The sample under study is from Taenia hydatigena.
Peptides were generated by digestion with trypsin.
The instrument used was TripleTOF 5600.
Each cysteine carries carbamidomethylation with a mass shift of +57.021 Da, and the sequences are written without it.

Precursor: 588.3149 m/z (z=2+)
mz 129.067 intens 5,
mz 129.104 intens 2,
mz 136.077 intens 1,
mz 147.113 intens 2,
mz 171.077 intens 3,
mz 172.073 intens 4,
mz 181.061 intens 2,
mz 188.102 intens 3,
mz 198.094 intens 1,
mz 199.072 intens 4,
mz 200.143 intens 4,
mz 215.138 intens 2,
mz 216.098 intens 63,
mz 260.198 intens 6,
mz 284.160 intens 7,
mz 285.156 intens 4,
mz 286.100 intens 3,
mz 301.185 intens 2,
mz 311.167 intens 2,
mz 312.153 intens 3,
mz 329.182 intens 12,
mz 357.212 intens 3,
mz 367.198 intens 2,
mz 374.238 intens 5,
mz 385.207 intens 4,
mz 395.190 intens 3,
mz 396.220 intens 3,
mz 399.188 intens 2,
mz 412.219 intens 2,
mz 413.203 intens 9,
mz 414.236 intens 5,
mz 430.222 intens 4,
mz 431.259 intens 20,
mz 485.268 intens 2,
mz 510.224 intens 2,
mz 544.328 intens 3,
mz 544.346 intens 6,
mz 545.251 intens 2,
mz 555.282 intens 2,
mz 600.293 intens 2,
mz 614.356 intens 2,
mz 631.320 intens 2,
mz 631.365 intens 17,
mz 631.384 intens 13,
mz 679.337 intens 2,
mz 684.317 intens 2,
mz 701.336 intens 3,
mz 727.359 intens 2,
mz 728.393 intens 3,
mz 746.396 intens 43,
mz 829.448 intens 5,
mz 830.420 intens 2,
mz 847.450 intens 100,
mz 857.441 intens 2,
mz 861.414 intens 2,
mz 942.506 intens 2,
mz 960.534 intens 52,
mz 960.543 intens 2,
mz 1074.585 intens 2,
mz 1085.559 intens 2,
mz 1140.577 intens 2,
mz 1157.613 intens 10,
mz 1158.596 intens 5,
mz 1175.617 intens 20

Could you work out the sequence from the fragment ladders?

For precursor m/z 588.3149 and charge 2+: neutral mass 1174.615 Da.

With water plus a proton (19.018) as the starting point, the y ladder from the C-terminus reads:
y1 147.113: +128.095 = K
y2 260.198: +113.085 = L/I
y3 374.238: +114.040 = N
y4 431.259: +57.021 = G
y5 544.346: +113.087 = L/I
y6 631.384: +87.038 = S
y7 746.396: +115.012 = D
y8 847.450: +101.054 = T
y9 960.534: +113.084 = L/I
y10 1074.585: +114.051 = N
Remainder from the last y ion to MH+: 101.04 = T

b-ion ladder, read starting at the N-terminus, from a single proton (1.007):
b2 216.098: +215.091 = possibly N + T, or Q + S (order not shown)
b3 329.182: +113.084 = L/I
b4 430.222: +101.040 = T
b5 545.251: +115.029 = D

The spectrum is assigned to TNITDSIGNLK, calculated mass 1174.619 Da. The masses do not tell L from I, so that choice is not read from the ladders.

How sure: 99%
Annotation: y(8) = 847.450, b(2) = 216.098, y(9) = 960.534, y(7) = 746.396, y(4) = 431.259, y(6) = 631.384, b(3) = 329.182, b(4)-NH3 = 413.203, y(5) = 544.346, y(2) = 260.198, y(3) = 374.238, y(8)-H2O = 829.448, y(4)-NH3 = 414.236, internal-IGN = 285.156, internal-GN = 172.073, b(2)-NH3 = 199.072, b(4) = 430.222, y(7)-H2O = 728.393, b(3)-NH3 = 312.153, a(2) = 188.102, y(3)-NH3 = 357.212, y(1) = 147.113, y(10) = 1074.585, internal-IT = 215.138, y(8)-NH3 = 830.420, b(7)-H2O = 727.359, a(3) = 301.185, b(3)-H2O = 311.167, b(4)-H2O = 412.219, y(1)-H2O = 129.104, y(6)-NH3 = 614.356, b(5) = 545.251